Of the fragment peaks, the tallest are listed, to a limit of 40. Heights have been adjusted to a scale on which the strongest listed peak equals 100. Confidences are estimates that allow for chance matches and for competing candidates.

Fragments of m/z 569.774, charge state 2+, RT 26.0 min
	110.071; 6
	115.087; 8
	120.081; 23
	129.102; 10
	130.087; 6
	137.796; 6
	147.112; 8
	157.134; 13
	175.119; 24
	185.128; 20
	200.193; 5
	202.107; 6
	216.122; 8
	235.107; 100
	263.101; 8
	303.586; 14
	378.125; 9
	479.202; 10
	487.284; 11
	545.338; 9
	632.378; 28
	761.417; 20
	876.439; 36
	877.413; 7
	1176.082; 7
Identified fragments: 120.081 (F immonium), 175.119 (y1+), 235.107 (a2+), 263.101 (b2+), 378.125 (b3+), 545.338 (y5+), 632.378 (y6+), 761.417 (y7+), 876.439 (y8+)
Peptide matches:
1. DFDESTGIVR - 99%
Molecular formula: C48H75N13O19
Calculated monoisotopic mass: 1137.5302 Da
Matched intensity: 64%
Source protein: Amidohydrolase (PFDSM3638_04215, A0A5C0XQI6)
Protein's organism: Pyrococcus furiosus
Measured neutral mass: 1137.533 Da
Residues the ladder does not order: D1-F2, T6-V9

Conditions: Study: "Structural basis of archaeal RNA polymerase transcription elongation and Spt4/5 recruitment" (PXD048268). Sample source (organism): Pyrococcus furiosus. Sample conditions: material: His-tag affinity eluate from cell lysate; genotype: His-tagged rpoD (RNA polymerase subunit D); treatment: pulldown bait: His-tagged RNA polymerase; time: 12 hours growth; medium: half-strength SME with yeast extract, peptone, pyruvate; setting: 95 °C, anaerobic. The digesting enzyme was trypsin. Instrument | Q Exactive HF.